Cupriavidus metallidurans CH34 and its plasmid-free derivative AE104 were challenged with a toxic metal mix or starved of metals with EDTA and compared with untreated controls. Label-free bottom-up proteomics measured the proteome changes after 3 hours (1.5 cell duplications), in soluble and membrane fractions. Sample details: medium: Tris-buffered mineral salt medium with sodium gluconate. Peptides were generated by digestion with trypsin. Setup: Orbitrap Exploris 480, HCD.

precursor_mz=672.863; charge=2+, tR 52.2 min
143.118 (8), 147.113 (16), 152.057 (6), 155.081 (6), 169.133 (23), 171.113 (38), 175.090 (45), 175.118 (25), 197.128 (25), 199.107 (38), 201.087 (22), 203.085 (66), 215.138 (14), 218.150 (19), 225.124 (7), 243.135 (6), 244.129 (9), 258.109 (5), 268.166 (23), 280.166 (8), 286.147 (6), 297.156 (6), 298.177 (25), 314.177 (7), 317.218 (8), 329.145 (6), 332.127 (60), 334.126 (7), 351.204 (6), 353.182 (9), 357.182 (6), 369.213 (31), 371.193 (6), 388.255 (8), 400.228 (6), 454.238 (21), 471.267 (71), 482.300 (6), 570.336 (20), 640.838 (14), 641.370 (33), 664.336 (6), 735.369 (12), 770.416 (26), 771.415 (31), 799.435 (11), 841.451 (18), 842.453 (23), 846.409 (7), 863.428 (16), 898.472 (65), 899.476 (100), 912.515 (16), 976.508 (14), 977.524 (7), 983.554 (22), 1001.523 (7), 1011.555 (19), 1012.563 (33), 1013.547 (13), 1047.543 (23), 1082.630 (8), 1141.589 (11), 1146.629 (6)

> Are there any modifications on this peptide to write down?
Yes, it is modified: oxidation on M8.

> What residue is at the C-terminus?
The residue is lysine (K).

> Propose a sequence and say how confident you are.
TPVALQAM[Oxidation]EAVAK (almost certain, 99%)

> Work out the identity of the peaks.
147.11 y1 +K, 218.15 y2 +A, 317.22 y3 +V, 388.26 y4 +A, 664.34 y6 +M[Oxidation]E, 735.37 y7 +A, 863.43 y8 +Q, 976.51 y9 +L, 1047.54 y10 +A, 199.11 b2 +TP, 298.18 b3 +V, 369.21 b4 +A, 482.30 b5 +L, 799.44 y8-CH4SO, 846.41 y8-NH3, 912.52 y9-CH4SO, 983.55 y10-CH4SO, 280.17 b3-H2O, 351.20 b4-H2O, 171.11 a2, 268.17 int. PVA, 371.19 int. EAVA
Probably co-isolated: MAELGAEAVPAQR, 2+, precursor 671.84. Ions: 175.12 y1, 203.09 b2, 332.13 b3, 471.27 y4, 570.34 y5, 641.37 y6, 770.42 y7, 841.45 y8, 898.47 y9, 1011.56 y10